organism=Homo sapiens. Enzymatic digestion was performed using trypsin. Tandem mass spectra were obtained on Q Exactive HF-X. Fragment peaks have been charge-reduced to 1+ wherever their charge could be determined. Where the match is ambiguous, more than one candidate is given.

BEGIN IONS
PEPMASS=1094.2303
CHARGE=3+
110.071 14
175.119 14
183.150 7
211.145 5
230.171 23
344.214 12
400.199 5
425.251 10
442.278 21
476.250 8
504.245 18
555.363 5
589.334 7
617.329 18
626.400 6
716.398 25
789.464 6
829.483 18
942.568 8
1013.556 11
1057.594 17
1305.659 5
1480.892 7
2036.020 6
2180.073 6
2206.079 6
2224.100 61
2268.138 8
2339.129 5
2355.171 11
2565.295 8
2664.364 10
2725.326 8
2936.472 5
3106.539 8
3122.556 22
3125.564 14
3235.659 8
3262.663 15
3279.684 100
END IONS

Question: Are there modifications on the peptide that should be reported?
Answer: Yes, namely a TMT 6/10/11-plex tag on the N-terminus and carbamidomethylation on C2.

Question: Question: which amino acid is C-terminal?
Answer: Arginine, R.

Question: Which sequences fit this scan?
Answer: {"[TMT6plex]-NC[Carbamidomethyl]IVLIDSTPYRQWYESHYALPLGR": "99%"}

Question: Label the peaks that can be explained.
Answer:
y1: 175.119
y4: 442.278
y5: 555.363
y6: 626.400
y7: 789.464
y9: 1013.556
y11: 1305.659
y16: 2036.020
y18: 2224.100
y19: 2339.129
y21: 2565.295
y22: 2664.364
b1: 344.214
b2: 504.245
b3: 617.329
b4: 716.398
b5: 829.483
b6: 942.568
b7: 1057.594
b16: 2268.138
b17: 2355.171
b22: 2936.472
y4-17: 425.251
y18-18: 2206.079
a2: 476.250
a3: 589.334
internal LP-28: 183.150
internal LP: 211.145
imm H: 110.071
whole tag: 230.171